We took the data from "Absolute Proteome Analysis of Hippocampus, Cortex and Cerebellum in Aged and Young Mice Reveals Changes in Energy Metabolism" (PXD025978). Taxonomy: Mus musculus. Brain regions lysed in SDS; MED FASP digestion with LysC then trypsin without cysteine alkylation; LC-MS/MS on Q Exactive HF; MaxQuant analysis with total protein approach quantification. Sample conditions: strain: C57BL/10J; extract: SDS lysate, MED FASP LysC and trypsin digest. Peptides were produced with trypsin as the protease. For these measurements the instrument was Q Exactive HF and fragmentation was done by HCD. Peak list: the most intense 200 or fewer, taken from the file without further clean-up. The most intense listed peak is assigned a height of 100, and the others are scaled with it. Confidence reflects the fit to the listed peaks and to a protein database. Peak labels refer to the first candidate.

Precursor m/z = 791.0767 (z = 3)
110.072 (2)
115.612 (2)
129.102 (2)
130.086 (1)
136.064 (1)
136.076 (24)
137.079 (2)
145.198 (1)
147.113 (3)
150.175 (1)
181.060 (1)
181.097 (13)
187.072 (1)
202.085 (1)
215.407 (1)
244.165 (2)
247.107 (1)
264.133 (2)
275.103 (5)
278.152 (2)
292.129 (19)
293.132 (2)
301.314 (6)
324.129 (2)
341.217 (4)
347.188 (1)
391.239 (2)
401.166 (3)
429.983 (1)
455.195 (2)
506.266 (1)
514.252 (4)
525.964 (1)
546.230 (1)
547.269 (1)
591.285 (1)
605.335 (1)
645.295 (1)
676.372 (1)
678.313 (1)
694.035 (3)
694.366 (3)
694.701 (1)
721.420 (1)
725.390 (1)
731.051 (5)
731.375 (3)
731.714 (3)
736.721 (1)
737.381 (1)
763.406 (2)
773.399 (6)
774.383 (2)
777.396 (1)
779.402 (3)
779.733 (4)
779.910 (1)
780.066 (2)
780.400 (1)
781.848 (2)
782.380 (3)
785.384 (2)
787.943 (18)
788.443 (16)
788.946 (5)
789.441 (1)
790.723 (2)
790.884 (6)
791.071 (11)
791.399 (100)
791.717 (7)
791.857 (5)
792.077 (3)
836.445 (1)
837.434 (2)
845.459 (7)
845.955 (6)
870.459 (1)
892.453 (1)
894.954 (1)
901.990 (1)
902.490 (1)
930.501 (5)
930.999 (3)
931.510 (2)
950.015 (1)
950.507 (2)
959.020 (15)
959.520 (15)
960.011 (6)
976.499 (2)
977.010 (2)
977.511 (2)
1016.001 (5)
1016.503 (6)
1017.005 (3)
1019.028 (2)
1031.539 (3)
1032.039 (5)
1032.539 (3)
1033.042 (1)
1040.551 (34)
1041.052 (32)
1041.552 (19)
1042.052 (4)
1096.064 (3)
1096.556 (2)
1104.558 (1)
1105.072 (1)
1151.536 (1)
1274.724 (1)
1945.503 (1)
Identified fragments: 147.113 y1 +K | 244.165 y2 +P | 341.217 y3 +P | 1274.724 y12 | 787.943 y15^2 +SGR | 845.459 y16^2 +N(+0.98) | 901.990 y17^2 +L | 930.501 y18^2 +G | 959.020 y19^2 +G | 1040.551 y20^2 +Y | 694.035 y20^3 | 1104.558 y21^2 +Q | 736.721 y21^3 | 292.129 b2 +YQ | 455.195 b3 +Y | 1016.001 b19^2 | 129.102 y1-H2O | 130.086 y1-NH3 | 836.445 y16-H2O^2 | 950.015 y19-H2O^2 | 1031.539 y20-H2O^2 | 1032.039 y20-NH3^2 | 1096.064 y21-NH3^2 | 275.103 b2-NH3 | 264.133 a2 | 791.071 precursor^3 | 136.076 imm Y | 137.079 imm Y iso1 | 293.132 b2 iso1 | 694.366 y20^3 iso1 | 694.701 y20^3 iso2 | 788.443 y15^2 iso1 | 788.946 y15^2 iso2 | 789.441 y15^2 iso3 | 845.955 y16^2 iso1 | 902.490 y17^2 iso1 | 930.999 y18^2 iso1 | 959.520 y19^2 iso1 | 1016.503 b19^2 iso1 | 1017.005 b19^2 iso2 | 1032.539 y20-NH3^2 iso1 | 1033.042 y20-NH3^2 iso2 | 1041.052 y20^2 iso1 | 1041.552 y20^2 iso2 | 1042.052 y20^2 iso3 | 1096.556 y21-NH3^2 iso1
Possible identities:
* YQYGGLN(+0.98)SGRPVTPPRTANPPK: 0.99
Mods: deamidation on N7; Mass error: +0.1 ppm; Protein: Serine/threonine-protein phosphatase PP1-beta catalytic subunit (Ppp1cb, P62141); Residues: 304-325; Order not fixed by the main ion series: S8-R10, P11-N19